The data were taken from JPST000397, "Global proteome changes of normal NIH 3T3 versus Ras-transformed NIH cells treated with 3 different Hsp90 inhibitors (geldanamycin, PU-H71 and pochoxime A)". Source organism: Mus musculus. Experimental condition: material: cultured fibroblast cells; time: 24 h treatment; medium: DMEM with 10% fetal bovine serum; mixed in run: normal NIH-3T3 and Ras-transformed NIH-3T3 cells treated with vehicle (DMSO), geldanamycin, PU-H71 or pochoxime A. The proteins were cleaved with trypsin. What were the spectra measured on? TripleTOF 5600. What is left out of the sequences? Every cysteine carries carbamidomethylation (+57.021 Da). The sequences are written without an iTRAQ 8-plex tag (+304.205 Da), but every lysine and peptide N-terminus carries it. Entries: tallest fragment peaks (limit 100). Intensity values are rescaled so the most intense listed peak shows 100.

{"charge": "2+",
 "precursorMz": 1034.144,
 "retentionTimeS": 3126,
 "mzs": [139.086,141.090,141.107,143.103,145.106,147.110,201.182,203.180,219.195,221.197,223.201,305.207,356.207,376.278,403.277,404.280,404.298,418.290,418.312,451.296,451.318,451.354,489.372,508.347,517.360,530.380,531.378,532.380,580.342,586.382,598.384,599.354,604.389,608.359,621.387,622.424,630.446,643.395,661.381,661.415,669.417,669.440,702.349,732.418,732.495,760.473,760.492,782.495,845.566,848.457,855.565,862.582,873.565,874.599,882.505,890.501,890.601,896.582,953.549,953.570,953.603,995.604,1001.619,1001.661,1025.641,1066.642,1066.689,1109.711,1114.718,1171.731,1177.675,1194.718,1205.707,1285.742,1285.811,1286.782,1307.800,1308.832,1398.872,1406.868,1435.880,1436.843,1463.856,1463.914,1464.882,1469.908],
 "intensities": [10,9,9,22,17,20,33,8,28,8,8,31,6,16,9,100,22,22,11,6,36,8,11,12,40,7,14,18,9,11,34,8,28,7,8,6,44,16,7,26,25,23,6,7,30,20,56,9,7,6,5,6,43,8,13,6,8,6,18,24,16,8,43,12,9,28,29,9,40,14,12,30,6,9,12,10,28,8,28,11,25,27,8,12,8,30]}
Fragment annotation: 404.280 [b1], 451.318 [y1], 489.372 [a2], 517.360 [b2], 586.382 [b3-H2O], 598.384 [y2], 604.389 [b3], 661.415 [b4], 669.417 [y3], 760.492 [b5], 782.495 [y4], 855.565 [b6-H2O], 873.565 [b6], 953.570 [y6], 1001.619 [b7], 1025.641 [precursor-NH3++], 1066.642 [y7], 1114.718 [b8], 1171.731 [b9], 1177.675 [y8-NH3], 1194.718 [y8], 1307.800 [y9], 1398.872 [b11], 1406.868 [y10], 1463.914 [y11], 1469.908 [b12]
Matches:
1. VISGVLQLGNIAFK [99%]
Formula: C82[13C]14H163N23[15N]2O24
Monoisotopic mass: 2066.2713 Da
Matched intensity: 48%
Protein match: Myosin-9 (Myh9, Q8VDD5)
Precursor neutral mass: 2066.273 Da
Residues the ladder does not order: none